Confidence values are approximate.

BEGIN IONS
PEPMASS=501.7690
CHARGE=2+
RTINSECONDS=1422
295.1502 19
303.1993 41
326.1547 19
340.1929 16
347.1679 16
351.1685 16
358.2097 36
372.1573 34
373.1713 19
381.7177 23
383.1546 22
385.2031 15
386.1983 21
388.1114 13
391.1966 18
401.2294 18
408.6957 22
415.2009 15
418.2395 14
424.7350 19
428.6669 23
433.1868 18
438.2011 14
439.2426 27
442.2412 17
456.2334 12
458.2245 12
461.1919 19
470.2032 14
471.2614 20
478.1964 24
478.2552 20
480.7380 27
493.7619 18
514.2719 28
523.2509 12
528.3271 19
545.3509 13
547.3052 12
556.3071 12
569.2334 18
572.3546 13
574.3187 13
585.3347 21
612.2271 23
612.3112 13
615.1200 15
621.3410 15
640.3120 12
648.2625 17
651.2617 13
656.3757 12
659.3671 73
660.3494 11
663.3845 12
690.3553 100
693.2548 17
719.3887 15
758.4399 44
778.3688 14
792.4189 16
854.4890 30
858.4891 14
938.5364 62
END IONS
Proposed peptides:
1. M(+15.99)PVDQLGVK - 90%
Modifications: oxidation on M1
Elemental formula: C43H75N11O14S
Monoisotopic mass: 1001.5216 Da
Precursor error: +1.9 ppm
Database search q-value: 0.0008
Measured neutral mass: 1001.523 Da
What each peak is: y3 = 303.1993; y6 = 659.3671; y7 = 758.4399; b3-H2O = 326.1547; b5-CH4SO = 523.2509; b5-H2O = 569.2334

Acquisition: Organism: Brucella abortus. Conditions of this sample: material: cell lysate; extract: Strep-tag affinity pull-down of MpcA (MagStrep XT beads). Proteins were digested with trypsin. The instrument used was timsTOF Pro.